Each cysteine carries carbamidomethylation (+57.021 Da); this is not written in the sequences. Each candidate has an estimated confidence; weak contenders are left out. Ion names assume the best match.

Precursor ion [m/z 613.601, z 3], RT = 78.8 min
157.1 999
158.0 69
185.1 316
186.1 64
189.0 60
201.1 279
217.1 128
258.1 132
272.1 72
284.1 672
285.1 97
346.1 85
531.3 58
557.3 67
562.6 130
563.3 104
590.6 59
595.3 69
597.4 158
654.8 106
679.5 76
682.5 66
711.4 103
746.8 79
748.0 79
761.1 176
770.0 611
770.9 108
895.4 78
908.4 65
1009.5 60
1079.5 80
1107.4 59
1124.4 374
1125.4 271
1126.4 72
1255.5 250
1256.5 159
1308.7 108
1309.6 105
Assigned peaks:
| m/z | ion |
|---|---|
| 185.1 | b2 +AI |
| 272.1 | b3 +S |
| 895.4 | b8 |
| 1079.5 | b10 +AL |
| 597.4 | b11 2+ +N |
| 1308.7 | b12 +D |
| 654.8 | b12 2+ |
| 201.1 | y2-H3PO4 |
| 157.1 | a2 |
Ranked matches:
1) AISEELDHALNDMTS[+79.9663]I (75%)
2) AISEELDHALNDMT[+79.9663]SI (20%)
Positional isomers that this scan does not fully resolve.

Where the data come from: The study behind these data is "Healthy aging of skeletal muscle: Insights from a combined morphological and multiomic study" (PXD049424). Sample origin: Homo sapiens. Conditions of this sample: material: skeletal muscle biopsy; clinical group: healthy (no neuromuscular disorder); extract: whole tissue protein lysate, tryptic digest. Cleaved with trypsin. The spectra come from Orbitrap Fusion Lumos, and fragmentation was by HCD. Fragment tolerance: 0.5 m/z.